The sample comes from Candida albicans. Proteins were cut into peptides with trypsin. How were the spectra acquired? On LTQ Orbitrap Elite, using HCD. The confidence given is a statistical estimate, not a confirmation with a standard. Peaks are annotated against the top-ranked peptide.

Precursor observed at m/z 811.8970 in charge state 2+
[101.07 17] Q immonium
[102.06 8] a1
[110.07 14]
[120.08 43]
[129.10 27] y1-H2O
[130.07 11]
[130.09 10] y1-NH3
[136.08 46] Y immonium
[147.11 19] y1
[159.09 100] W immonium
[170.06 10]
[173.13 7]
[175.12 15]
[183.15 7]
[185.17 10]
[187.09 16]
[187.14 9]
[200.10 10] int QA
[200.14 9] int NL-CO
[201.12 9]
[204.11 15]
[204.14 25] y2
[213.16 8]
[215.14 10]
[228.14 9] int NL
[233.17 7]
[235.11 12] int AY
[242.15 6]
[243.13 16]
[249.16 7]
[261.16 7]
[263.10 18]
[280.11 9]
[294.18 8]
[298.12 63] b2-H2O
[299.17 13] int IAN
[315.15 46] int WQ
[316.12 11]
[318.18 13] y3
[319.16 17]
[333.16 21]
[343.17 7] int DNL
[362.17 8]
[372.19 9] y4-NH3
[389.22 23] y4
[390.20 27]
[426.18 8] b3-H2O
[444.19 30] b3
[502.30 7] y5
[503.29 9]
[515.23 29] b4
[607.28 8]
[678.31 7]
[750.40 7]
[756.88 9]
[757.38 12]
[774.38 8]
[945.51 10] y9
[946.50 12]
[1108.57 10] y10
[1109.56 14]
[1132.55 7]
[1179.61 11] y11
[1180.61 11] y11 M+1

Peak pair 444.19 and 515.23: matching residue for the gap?
For a gap of 71.04, the match is alanine (A), with residue mass 71.04.

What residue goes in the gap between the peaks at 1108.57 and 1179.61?
Gap: 71.04 | Match: alanine (A) | Residue mass: 71.04

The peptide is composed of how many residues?
Number of residues: 14.

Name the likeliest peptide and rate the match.
(ac)-SWQAYTDNLIANGK (0.99)

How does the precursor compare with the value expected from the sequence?
The calculated m/z comes out at 811.8941, for an error of +3.6 ppm.

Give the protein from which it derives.
Profilin (PFY1, A0A8H6BV10), residues 2 to 15.

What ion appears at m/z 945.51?
At m/z 945.51: y9, corresponding to the last 9 residues (TDNLIANGK), charge 1+.